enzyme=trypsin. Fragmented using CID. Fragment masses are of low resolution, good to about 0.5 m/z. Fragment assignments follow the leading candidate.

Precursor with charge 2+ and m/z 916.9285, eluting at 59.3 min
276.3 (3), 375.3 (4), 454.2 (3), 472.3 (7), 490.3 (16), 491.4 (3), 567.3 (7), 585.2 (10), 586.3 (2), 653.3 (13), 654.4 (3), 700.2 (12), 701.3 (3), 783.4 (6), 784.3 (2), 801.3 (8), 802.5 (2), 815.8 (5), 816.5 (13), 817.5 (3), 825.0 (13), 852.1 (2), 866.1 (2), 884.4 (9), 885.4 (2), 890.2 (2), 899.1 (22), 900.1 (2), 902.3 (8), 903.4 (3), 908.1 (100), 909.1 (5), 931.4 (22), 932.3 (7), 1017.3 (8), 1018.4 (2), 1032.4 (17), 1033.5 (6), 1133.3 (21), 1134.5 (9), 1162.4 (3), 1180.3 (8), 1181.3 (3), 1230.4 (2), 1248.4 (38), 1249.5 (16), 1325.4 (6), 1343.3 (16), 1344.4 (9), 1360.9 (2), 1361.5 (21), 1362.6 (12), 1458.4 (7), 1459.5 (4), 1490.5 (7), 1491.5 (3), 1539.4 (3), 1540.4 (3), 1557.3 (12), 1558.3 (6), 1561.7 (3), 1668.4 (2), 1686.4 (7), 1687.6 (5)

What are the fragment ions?
276.3 = y2 | 375.3 = y3 | 490.3 = y4 | 653.3 = y5 | 931.4 = y7 | 1032.4 = y8 | 1133.3 = y9 | 1248.4 = y10 | 1361.5 = y11 | 1490.5 = y12 | 1561.7 = y13 | 825.0 = y14++ | 585.2 = b6 | 700.2 = b7 | 801.3 = b8 | 902.3 = b9 | 1017.3 = b10 | 1180.3 = b11 | 1343.3 = b12 | 1458.4 = b13 | 1557.3 = b14 | 1686.4 = b15 | 1230.4 = y10-H2O | 815.8 = y14-H2O++ | 454.2 = b5-H2O | 783.4 = b8-H2O | 884.4 = b9-H2O | 1162.4 = b11-H2O | 1325.4 = b12-H2O | 1539.4 = b14-H2O | 1668.4 = b15-H2O | 908.1 = precursor-H2O++ | 491.4 = y4 iso1 | 586.3 = b6 iso1 | 654.4 = y5 iso1 | 701.3 = b7 iso1 | 784.3 = b8-H2O iso1 | 885.4 = b9-H2O iso1 | 903.4 = b9 iso1 | 932.3 = y7 iso1 | 1018.4 = b10 iso1 | 1033.5 = y8 iso1 | 1134.5 = y9 iso1 | 1181.3 = b11 iso1 | 1249.5 = y10 iso1 | 1344.4 = b12 iso1 | 1362.6 = y11 iso1 | 1459.5 = b13 iso1 | 1491.5 = y12 iso1 | 1540.4 = b14-H2O iso1 | 1558.3 = b14 iso1 | 1687.6 = b15 iso1

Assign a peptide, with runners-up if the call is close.
- IASAELDTTDYYDVEK (99%)

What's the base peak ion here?
m/z 908.1 is labelled precursor-H2O++, which refers to the whole peptide after loss of water.

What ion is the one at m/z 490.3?
m/z 490.3 represents y4, namely the last 4 residues (DVEK), charge 1+.